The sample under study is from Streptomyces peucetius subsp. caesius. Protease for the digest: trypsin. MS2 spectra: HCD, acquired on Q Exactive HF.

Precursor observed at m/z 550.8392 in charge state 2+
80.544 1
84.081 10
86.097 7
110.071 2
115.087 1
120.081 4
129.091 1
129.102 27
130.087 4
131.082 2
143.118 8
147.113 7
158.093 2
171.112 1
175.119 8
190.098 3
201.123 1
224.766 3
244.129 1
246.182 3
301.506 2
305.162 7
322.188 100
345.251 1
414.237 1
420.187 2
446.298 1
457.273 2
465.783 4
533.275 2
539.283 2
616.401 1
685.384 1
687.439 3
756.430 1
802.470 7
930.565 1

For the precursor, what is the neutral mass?
1099.664 Da, where the mass equals 2 times (m/z − 1.00728).

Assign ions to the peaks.
mz,ion
147.113,y1 +K
246.182,y2 +V
345.251,y3 +V
446.298,y4 +T
616.401,y6 +GI
687.439,y7 +A
802.470,y8 +D
930.565,y9 +K
465.783,y9^2+
171.112,b2 +GL
414.237,b4 +KD
756.430,b8
129.102,y1-H2O
130.087,y1-NH3
457.273,y9-NH3^2+
143.118,a2
84.081,immonium K-NH3
86.097,immonium L/I

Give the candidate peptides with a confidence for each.
GLKDAGITVVK
Estimated confidence: high

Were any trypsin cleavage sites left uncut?
The enzyme failed to cut after K3, giving a count of 1.